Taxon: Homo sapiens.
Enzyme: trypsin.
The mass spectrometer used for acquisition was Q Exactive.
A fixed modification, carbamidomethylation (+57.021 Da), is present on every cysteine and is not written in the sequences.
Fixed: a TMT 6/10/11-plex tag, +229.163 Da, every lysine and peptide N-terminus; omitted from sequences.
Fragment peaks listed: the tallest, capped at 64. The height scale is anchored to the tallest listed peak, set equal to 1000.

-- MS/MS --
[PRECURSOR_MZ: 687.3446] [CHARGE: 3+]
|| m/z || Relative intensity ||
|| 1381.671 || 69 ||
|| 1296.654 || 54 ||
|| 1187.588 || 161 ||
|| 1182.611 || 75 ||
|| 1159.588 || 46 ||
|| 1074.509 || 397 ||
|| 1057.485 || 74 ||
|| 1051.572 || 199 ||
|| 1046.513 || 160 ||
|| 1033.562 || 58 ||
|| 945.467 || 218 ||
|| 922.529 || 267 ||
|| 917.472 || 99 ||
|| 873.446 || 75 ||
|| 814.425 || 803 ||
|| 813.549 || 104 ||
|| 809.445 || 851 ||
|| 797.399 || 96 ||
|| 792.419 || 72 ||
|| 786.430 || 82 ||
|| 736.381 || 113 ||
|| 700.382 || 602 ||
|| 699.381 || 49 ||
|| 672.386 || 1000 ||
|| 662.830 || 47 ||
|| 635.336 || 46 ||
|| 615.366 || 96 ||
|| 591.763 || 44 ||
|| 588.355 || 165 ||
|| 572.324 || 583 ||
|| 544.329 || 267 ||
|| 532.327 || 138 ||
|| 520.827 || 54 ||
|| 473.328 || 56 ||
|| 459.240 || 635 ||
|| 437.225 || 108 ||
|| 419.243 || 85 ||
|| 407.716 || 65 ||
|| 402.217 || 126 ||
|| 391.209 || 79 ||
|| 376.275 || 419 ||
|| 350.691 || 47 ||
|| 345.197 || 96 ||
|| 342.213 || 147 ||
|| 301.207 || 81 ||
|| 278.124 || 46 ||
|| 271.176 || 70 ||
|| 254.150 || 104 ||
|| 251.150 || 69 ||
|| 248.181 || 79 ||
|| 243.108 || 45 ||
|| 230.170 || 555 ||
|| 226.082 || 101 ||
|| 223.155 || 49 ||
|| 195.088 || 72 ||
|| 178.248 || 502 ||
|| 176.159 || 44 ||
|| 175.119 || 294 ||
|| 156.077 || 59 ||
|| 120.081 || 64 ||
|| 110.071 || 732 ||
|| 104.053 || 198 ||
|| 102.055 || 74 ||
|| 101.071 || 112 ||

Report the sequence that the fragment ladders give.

For precursor m/z 687.3446 and charge 3+: neutral mass 2059.012 Da.

We read the y series from the C-terminus, starting from water plus a proton (19.018):
y1 175.119: +156.101 = R
y3 419.243: +244.124 = a gap that fits F + P, or L/I + M (order open)
y4 532.327: +113.084 = L/I
y6 736.381: +204.054 = a gap that fits G + M(+15.99) (order open)
y7 873.446: +137.065 = H
Gap from the last y ion to MH+: 1186.57 = residues not identified by this step

Starting from a proton (1.007), the b series reads from the N-terminus:
b1 345.197: +344.190 = D with the terminal +229.16
b2 402.217: +57.020 = G
b3 459.240: +57.023 = G
b4 572.324: +113.084 = L/I
b5 700.382: +128.058 = Q
b6 814.425: +114.043 = N
b7 945.467: +131.042 = M
b8 1074.509: +129.042 = E
b9 1187.588: +113.079 = L/I
b11 1381.671: +194.083 = a gap that fits G + H (order open)

Joining the ladders at b 1381.671 and y 736.381: 57.03 = G
Joining the ladders at b 1381.671 and y 532.327: 147.03 = M(+15.99)

Partial sequence: DGGLQNMELHGM[Oxidation]L<gap 244.124>R. Mass does not tell L from I, so L stands for either.

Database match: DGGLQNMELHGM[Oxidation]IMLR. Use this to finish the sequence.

- ML: calculated 244.125, observed 244.124
The whole peptide comes to 2059.022 Da, against 2059.012 measured.

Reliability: very high
Peaks accounted for: 672.386 is a5; 809.445 is y7-CH4SO; 814.425 is b6; 110.071 is imm(H); 459.240 is b3; 700.382 is b5; 572.324 is b4; 230.170 is whole tag; 1074.509 is b8; 175.119 is y1; 922.529 is y8-CH4SO; 544.329 is a4; 945.467 is b7; 1051.572 is y9-CH4SO; 104.053 is imm(M); 1187.588 is b9; 1046.513 is a8; 532.327 is y4; 402.217 is b2; 736.381 is y6; 101.071 is imm(Q); 437.225 is y7++; 917.472 is a7; 615.366 is y5-CH4SO; 345.197 is b1; 797.399 is b6-NH3; 419.243 is y3; 786.430 is a6; 1182.611 is y10-CH4SO; 873.446 is y7; 102.055 is imm(E); 1057.485 is b8-NH3; 195.088 is internal HG; 271.176 is y2-NH3; 251.150 is internal LH; 1381.671 is b11; 1296.654 is y11-CH4SO; 223.155 is internal LH-CO; 662.830 is b10++; 243.108 is internal QN